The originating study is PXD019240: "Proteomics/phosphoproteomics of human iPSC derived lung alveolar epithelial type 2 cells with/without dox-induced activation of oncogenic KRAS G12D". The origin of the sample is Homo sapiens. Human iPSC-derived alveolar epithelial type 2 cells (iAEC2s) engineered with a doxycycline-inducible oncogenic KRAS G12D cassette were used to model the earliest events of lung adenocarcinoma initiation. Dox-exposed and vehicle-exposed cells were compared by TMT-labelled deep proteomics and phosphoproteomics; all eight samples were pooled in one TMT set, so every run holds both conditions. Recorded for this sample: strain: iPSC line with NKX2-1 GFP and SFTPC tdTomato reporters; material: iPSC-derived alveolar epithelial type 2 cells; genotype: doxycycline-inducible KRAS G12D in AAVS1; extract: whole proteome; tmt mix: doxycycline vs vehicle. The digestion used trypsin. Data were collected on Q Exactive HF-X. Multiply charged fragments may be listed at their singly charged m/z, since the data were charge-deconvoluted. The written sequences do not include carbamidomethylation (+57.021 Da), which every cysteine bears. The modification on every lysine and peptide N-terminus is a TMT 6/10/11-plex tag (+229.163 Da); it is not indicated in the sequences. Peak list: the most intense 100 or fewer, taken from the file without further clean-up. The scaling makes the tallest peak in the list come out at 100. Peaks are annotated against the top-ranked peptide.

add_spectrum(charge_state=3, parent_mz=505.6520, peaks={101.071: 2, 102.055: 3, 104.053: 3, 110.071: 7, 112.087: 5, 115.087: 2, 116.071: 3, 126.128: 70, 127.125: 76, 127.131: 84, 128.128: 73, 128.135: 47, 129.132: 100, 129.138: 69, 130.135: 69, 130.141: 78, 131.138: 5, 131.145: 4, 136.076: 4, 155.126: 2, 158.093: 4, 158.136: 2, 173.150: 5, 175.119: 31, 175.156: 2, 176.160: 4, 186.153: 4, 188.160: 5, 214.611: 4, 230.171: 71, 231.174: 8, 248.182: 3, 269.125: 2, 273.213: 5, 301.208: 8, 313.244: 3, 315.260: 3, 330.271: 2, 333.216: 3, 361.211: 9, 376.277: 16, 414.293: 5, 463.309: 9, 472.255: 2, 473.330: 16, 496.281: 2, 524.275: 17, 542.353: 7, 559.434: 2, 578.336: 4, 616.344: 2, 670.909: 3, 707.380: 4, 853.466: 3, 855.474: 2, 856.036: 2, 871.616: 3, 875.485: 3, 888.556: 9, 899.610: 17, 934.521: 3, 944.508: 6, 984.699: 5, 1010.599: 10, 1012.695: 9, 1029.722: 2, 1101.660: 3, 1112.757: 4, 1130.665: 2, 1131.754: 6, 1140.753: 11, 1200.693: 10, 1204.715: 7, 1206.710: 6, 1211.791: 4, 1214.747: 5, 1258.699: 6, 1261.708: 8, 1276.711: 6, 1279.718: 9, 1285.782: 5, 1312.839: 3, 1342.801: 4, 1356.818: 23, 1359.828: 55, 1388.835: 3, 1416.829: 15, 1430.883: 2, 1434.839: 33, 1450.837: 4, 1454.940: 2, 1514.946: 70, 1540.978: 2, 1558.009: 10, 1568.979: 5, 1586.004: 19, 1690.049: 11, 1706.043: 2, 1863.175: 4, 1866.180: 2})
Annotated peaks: 175.12 y1 +R, 616.34 y5, 1101.66 y7 +QK, 1214.75 y8 +L, 301.21 b1 +A, 414.29 b2 +L, 542.35 b3 +Q, 899.61 b4 +K, 1012.70 b5 +L, 1140.75 b6 +Q, 1211.79 b7 +A, 158.09 y1-NH3, 273.21 a1, 871.62 a4, 984.70 a5, 1112.76 a6, 1514.95 p, 101.07 imm. Q, 102.06 imm. E, 112.09 imm. R-NH3, 230.17 whole tag, 126.13 tag reporter, 127.13 tag reporter, 127.13 tag reporter, 128.13 tag reporter, 128.14 tag reporter, 129.13 tag reporter, 129.14 tag reporter, 130.14 tag reporter, 130.14 tag reporter, 131.14 tag reporter, 131.15 tag reporter, 231.17 whole tag isotope
Peptide matches:
1. ALQKLQAER 99%
PTMs: only the fixed ones; Monoisotopic mass: 1513.9346 Da; Precursor error: -0.3 ppm; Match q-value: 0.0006; Observed mass: 1513.934 Da; Stretches of unproven order: none